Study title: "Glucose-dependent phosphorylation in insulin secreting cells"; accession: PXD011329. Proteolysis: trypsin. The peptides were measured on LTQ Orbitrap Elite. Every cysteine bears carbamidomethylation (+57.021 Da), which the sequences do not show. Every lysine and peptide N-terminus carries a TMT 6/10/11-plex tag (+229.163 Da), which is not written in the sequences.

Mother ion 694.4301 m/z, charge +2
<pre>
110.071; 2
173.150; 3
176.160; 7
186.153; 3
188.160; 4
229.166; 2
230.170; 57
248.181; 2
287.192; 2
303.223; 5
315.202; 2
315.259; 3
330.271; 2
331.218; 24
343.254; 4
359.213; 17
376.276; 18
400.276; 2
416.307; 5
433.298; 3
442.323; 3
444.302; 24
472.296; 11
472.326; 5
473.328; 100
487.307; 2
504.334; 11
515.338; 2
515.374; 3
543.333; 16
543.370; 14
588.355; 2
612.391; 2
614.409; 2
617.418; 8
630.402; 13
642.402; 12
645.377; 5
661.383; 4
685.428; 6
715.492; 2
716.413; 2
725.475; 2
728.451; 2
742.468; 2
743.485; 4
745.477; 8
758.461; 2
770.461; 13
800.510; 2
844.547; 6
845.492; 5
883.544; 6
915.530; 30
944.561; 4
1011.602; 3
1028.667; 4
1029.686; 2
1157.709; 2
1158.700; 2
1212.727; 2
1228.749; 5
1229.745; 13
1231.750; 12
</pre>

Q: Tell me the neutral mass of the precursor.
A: First m/z − 1.00728, then × 2: 1386.846 Da.

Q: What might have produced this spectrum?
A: TIVSIGDPK
Confidence: near certain

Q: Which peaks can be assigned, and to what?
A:
376.276 → y1
473.328 → y2
588.355 → y3
645.377 → y4
758.461 → y5
845.492 → y6
944.561 → y7
331.218 → b1
444.302 → b2
543.370 → b3
630.402 → b4
743.485 → b5
800.510 → b6
915.530 → b7
612.391 → b4-H2O
725.475 → b5-H2O
303.223 → a1
416.307 → a2
515.374 → a3
715.492 → a5
685.428 → precursor-H2O(2+)
230.170 → whole tag